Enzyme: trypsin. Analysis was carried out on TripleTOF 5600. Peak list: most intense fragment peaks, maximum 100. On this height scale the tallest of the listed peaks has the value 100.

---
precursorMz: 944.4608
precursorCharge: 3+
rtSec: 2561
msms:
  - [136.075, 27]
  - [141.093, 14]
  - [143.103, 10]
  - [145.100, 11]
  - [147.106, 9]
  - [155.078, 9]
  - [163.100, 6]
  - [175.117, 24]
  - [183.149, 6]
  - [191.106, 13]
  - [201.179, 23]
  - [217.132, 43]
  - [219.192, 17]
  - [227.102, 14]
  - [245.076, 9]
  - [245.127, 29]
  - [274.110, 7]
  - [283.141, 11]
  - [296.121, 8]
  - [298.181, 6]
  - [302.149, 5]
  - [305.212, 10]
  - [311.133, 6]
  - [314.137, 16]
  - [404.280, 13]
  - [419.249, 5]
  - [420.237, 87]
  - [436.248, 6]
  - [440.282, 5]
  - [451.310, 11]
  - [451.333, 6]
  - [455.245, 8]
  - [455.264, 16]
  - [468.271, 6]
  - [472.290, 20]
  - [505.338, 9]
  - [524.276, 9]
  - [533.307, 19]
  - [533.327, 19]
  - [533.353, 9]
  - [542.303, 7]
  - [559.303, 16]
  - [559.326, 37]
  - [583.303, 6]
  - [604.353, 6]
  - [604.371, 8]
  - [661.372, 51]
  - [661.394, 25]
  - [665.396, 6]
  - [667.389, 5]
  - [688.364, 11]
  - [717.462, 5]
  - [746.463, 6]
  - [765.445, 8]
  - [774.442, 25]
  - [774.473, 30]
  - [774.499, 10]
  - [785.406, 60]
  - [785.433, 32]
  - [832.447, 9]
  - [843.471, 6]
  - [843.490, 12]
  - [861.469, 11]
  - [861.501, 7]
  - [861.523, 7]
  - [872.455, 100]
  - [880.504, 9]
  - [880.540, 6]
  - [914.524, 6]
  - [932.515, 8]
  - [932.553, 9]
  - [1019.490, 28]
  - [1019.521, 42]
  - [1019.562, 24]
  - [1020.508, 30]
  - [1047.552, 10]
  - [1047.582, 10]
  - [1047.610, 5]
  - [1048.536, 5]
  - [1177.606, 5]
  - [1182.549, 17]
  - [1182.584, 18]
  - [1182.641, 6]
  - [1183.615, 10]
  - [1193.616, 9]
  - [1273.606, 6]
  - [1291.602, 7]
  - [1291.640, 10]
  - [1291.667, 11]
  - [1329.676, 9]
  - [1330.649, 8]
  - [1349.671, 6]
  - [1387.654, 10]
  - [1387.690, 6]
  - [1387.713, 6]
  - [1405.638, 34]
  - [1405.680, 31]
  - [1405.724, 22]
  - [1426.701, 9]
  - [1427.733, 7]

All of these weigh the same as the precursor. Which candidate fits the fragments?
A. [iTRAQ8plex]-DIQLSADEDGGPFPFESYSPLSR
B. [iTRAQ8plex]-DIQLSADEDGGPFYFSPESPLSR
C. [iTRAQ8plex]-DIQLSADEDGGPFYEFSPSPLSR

It's B: [iTRAQ8plex]-DIQLSADEDGGPFYFSPESPLSR.

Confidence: almost certain
Fragment assignments: {"872.46": "y8", "420.24": "b1", "785.41": "y7", "661.37": "b3", "1019.52": "y9", "559.33": "y5", "1405.68": "b11", "774.47": "b4", "245.13": "y2-NH3", "136.08": "imm(Y)", "175.12": "y1", "472.29": "y4", "533.33": "b2", "1182.58": "y10", "455.26": "y4-NH3", "314.14": "internal SPE", "227.10": "internal PE", "843.49": "b5-H2O", "688.36": "y6", "1291.64": "b9", "1047.55": "b7", "305.21": "cleaved tag", "1387.65": "b11-H2O", "505.34": "a2", "932.55": "b6", "1426.70": "y12", "524.28": "internal PESPL", "245.08": "internal DE", "1330.65": "b10-H2O", "542.30": "y5-NH3", "861.50": "b5", "914.52": "b6-H2O", "1273.61": "b9-H2O", "302.15": "internal GPF"}